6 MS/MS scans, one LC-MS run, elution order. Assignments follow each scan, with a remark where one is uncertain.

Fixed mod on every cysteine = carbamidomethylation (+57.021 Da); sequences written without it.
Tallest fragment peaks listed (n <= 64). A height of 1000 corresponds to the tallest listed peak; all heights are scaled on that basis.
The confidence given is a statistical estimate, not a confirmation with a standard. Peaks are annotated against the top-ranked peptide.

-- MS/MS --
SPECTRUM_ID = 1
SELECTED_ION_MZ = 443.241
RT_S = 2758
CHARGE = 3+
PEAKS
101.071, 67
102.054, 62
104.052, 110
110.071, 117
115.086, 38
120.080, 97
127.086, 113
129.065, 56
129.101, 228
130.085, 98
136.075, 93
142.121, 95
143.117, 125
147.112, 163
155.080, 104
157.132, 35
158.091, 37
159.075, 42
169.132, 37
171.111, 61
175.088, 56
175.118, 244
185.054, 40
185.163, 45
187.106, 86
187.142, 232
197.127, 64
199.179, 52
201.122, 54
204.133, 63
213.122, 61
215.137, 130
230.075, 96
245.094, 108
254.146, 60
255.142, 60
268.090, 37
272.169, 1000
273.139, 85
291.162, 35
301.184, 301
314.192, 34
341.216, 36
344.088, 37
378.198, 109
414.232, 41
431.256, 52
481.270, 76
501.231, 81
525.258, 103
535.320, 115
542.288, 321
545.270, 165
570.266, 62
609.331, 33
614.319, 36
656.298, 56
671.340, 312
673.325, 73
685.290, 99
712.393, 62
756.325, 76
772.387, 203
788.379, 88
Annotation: -
Peptide matches: unassigned

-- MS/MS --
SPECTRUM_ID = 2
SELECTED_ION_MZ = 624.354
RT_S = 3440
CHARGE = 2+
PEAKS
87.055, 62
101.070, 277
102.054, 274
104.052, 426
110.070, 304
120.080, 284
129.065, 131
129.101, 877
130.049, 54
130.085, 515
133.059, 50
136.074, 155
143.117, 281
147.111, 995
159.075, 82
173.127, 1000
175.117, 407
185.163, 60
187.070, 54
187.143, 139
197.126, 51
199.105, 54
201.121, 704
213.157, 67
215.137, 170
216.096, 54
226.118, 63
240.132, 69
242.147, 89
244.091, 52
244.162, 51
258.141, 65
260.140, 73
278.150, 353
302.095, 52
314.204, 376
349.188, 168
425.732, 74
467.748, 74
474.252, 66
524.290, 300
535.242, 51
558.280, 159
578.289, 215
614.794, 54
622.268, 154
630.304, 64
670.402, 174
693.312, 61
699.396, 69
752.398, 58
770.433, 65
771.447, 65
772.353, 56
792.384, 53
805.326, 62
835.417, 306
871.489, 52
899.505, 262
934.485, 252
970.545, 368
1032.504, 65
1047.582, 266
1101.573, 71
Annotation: 147.111 = y1 +K; 278.150 = y2 +M; 349.188 = y3 +A; 578.289 = y5 +TQ; 693.312 = y6 +D; 835.417 = y7 +K(+14.02); 934.485 = y8 +V; 467.748 = y8^2; 1047.582 = y9 +L; 524.290 = y9^2; 201.121 = b2 +SI; 314.204 = b3 +L; 670.402 = b6 +VK(+14.02)D; 771.447 = b7 +T; 899.505 = b8 +Q; 970.545 = b9 +A; 1101.573 = b10 +M; 129.101 = y1-H2O; 130.085 = y1-NH3; 260.140 = y2-H2O; 173.127 = a2; 185.163 = LV-CO internal; 213.157 = LV internal; 258.141 = K(+14.02)D internal; 101.070 = imm(Q); 104.052 = imm(M)
Peptide matches:
- SILVK(+14.02)DTQAMK (90%)

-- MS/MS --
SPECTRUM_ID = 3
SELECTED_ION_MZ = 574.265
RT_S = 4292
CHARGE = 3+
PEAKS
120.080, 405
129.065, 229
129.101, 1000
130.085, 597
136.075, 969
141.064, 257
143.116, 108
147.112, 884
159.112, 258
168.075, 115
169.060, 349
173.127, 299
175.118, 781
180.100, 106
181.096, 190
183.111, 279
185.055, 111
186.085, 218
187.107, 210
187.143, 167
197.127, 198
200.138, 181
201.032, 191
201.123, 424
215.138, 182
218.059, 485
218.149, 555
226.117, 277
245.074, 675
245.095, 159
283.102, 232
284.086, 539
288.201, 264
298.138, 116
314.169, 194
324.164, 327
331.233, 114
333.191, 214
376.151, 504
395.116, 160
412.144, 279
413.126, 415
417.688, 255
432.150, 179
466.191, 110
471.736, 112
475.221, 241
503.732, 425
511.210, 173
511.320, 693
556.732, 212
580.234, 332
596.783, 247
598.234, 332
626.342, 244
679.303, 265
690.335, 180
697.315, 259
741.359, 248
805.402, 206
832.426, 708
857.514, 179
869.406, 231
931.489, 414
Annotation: 147.112 = y1 +K; 218.149 = y2 +A; 331.233 = y3 +I; 869.406 = y7; 503.732 = y8^2 +H; 596.783 = y10^2 +SV; 186.085 = b2 +QG; 129.101 = y1-H2O; 130.085 = y1-NH3; 200.138 = y2-H2O; 201.123 = y2-NH3; 168.075 = b2-H2O; 169.060 = b2-NH3; 283.102 = b3-H2O; 284.086 = b3-NH3; 412.144 = b4-H2O; 413.126 = b4-NH3; 511.210 = b5-H2O; 697.315 = b7-H2O; 417.688 = b8-H2O^2; 556.732 = b10-H2O^2; 324.164 = SVH internal; 376.151 = YDP internal; 136.075 = imm(Y)
Peptide matches:
- QGDEVSVHYDPM(+31.99)IAK (85%)
- something else (15%)

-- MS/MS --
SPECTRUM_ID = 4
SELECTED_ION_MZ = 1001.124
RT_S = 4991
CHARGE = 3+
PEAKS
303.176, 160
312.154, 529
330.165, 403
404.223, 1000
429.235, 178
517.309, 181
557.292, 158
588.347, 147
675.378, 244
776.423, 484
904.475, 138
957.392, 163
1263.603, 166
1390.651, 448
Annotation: 303.176 = y2 +QR; 404.223 = y3 +T; 517.309 = y4 +I; 588.347 = y5 +A; 675.378 = y6 +S; 776.423 = y7 +T; 904.475 = y8 +Q; 1390.651 = y12; 330.165 = b3 +VTE; 429.235 = b4 +V; 557.292 = b5 +Q; 312.154 = b3-H2O
Peptide matches:
- VTEVQPSDQYSM(+15.99)EVQDENQTSAITQR isolated at M+2 (85%)
- something else (15%)

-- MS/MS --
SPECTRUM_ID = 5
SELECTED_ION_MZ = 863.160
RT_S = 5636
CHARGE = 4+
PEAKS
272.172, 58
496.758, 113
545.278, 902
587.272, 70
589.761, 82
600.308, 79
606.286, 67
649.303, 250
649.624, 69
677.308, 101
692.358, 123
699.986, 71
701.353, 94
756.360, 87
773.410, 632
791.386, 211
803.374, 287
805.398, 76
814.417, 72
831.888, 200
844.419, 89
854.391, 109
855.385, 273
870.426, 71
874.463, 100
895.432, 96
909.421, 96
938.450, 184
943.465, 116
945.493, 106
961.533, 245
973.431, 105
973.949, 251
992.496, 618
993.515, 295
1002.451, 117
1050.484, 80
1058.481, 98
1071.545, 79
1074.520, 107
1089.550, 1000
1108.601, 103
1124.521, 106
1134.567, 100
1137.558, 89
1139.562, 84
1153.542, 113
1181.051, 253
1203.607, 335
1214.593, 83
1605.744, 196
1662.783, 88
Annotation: 992.496 = y10; 496.758 = y10^2; 1089.550 = y11 +P; 545.278 = y11^2; 1203.607 = y12 +N; 1153.542 = b11; 1605.744 = b15; 803.374 = b15^2; 1662.783 = b16 +G; 831.888 = b16^2; 587.272 = b17^3 +P; 606.286 = b18^3 +G; 973.431 = b19^2 +E; 649.303 = b19^3; 1181.051 = b23^2; 1071.545 = y11-H2O; 1058.481 = b21-H2O^2
Peptide matches:
- KPSPFLSHSGDHEAN(+0.98)GPGETSLNPPGFATATAEK (65%)
- something else (35%)

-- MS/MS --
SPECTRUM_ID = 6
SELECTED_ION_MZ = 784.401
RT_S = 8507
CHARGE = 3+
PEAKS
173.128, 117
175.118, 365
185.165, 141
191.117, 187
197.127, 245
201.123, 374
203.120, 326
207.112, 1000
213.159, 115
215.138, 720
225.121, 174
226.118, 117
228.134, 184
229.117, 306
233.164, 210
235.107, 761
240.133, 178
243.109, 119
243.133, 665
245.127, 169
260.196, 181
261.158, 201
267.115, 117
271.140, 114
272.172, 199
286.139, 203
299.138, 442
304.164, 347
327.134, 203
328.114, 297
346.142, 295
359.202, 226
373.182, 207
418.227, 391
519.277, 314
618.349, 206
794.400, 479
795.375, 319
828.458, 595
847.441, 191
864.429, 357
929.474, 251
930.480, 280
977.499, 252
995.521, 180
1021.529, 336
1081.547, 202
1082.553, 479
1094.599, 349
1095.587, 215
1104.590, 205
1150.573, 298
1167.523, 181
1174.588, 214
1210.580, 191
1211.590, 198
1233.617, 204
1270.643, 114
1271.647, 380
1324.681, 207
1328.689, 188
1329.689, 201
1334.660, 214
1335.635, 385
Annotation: 175.118 = y1 +R; 304.164 = y2 +E; 1174.588 = y9; 1271.647 = y10 +P; 795.375 = y13^2 +TCG; 235.107 = b2 +AY; 1021.529 = b9; 930.480 = b17^2; 207.112 = a2
Peptide matches:
- AYVKGQLTCGPVEEDVLWER isolated at M+2 (40%)
- something else (60%)

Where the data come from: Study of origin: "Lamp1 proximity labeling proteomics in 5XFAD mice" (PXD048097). The sample analysed here came from Mus musculus. Experimental condition: treatment: proximity labeling with Lamp1 bait. Enzyme used for proteolysis: trypsin. The instrument in this experiment was Q Exactive; ions were fragmented by HCD.